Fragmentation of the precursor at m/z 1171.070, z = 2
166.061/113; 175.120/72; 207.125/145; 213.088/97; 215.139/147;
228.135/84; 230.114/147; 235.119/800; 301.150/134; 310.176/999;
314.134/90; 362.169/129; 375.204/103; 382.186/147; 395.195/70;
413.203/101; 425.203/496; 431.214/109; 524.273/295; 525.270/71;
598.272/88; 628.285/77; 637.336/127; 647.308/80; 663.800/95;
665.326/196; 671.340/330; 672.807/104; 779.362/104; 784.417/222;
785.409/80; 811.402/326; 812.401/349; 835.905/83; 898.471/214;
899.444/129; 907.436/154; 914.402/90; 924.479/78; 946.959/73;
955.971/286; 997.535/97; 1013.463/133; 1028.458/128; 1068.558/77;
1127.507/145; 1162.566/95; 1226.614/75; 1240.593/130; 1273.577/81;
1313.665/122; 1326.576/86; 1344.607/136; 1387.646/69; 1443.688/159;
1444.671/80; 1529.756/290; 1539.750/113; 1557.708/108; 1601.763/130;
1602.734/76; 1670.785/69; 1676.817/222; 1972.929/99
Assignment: LTTDPHFSESGTAVNLFVDYK - confident
Molecular formula: C106H157N25O35 | Organism: Caenorhabditis elegans | Observed mass: 2340.125 Da
Labelled peaks:
310.176: y(2)
425.203: y(3)
524.273: y(4)
671.340: y(5)
784.417: y(6)
898.471: y(7)
997.535: y(8)
1068.558: y(9)
1313.665: y(12)
1529.756: y(14)
1676.817: y(15)
907.436: y(16)++
955.971: y(17)++
1013.463: y(18)++
215.139: b(2)
431.214: b(4)
665.326: b(6)
812.401: b(7)
1028.458: b(9)
1273.577: b(12)
1344.607: b(13)
672.807: b(13)++
1443.688: b(14)
1557.708: b(15)
779.362: b(15)++
1670.785: b(16)
835.905: b(16)++
946.959: y(17)-H2O++
413.203: b(4)-H2O
647.308: b(6)-H2O
628.285: b(12)-H2O++
1326.576: b(13)-H2O
663.800: b(13)-H2O++
1162.566: precursor-NH3++
207.125: internal PH-CO
213.088: internal DP
228.135: internal NL
230.114: internal GTA
235.119: internal PH
314.134: internal TDP
362.169: internal FVD
375.204: internal NLF
382.186: internal PHF

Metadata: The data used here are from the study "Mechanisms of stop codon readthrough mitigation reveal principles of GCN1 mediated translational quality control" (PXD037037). Organisms in this study: Caenorhabditis elegans and Homo sapiens. Proteolysis was carried out with trypsin. The spectra come from Q Exactive HF, and fragmentation was by HCD.